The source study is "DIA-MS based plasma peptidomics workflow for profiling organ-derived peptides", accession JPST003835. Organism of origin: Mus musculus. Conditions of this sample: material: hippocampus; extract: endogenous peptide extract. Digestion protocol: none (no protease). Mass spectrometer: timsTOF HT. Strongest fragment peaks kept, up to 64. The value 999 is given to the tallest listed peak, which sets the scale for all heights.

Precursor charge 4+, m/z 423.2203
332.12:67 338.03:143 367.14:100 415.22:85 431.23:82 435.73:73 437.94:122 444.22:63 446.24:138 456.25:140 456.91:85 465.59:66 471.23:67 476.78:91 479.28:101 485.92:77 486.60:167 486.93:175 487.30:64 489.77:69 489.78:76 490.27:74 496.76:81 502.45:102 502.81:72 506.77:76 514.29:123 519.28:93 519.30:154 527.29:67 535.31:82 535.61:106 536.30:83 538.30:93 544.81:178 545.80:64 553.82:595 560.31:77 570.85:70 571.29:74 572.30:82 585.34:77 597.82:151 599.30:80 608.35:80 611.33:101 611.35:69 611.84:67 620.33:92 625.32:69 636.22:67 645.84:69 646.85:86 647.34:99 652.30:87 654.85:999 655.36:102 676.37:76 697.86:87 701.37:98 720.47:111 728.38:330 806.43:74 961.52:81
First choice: SFFSDKRTTTTRVGS (very strong)
Molecular formula: C72H116N22O25 | Precursor mass error: +2.3 ppm | Bonds covered: 7 of 14 | From protein: Transmembrane emp24 domain-containing protein 7 (Tmed7, D3YZZ5) | Position in protein: 210-224 | Taxon: Mus musculus | Precursor neutral mass: 1688.852 Da
Peak identities: 654.85 y12²⁺, 553.82 y10²⁺, 728.38 y13²⁺, 544.81 y10-H2O²⁺, 611.33 y11²⁺, 519.28 y5, 620.33 y6, 961.52 y9-NH3, 485.92 y13³⁺, 490.27 y9²⁺ M+1, 489.77 y9²⁺, 645.84 y12-H2O²⁺